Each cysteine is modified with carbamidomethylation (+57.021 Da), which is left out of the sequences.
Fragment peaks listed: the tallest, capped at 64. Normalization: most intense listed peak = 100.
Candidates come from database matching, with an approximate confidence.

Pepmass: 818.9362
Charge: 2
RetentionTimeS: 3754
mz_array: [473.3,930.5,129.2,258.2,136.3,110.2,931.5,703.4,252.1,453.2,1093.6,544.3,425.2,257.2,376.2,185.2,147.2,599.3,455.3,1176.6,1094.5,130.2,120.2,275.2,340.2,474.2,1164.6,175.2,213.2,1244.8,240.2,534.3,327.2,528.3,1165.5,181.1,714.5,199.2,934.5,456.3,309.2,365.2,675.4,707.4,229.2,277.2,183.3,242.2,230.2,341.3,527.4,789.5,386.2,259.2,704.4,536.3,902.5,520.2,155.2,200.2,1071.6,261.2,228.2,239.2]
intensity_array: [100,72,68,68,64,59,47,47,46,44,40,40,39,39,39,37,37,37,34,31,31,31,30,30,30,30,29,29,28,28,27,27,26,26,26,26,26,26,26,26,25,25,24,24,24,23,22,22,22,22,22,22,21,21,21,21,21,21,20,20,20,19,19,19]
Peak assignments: 110.2 = H immonium, 129.2 = y1-H2O, 136.3 = Y immonium, 147.2 = y1, 257.2 = y2-H2O, 258.2 = y2-NH3, 275.2 = y2, 340.2 = b3, 376.2 = y3, 425.2 = a4, 453.2 = b4, 455.3 = y4-H2O, 473.3 = y4, 474.2 = y4 13C, 527.4 = y5-NH3 or y9-H2O++, 536.3 = y9++, 544.3 = y5, 675.4 = a6, 703.4 = b6, 704.4 = b6 13C, 707.4 = y6, 789.5 = a7, 902.5 = a8, 930.5 = b8, 931.5 = b8 13C, 934.5 = y8, 1071.6 = y9, 1093.6 = b9, 1094.5 = b9 13C, 1164.6 = b10, 1165.5 = b10 13C
Assignment: (-17.03)-QIDLLHNLYAPTQK
Est. probability: 99%
Calculated mass: 1635.8621 Da
Intensity explained: 59%
Source protein: Citrate lyase subunit beta (citE, P0A9I1)
Location: 236-249
Observed mass: 1635.858 Da

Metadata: Sample species: Escherichia coli. Sample conditions: material: cell pellet; medium: Mueller-Hinton II broth; time: overnight culture. Cleaved with trypsin. Mass spectrometer Orbitrap Fusion Lumos, fragmentation HCD. Expect fragment mass errors of up to 0.5 m/z.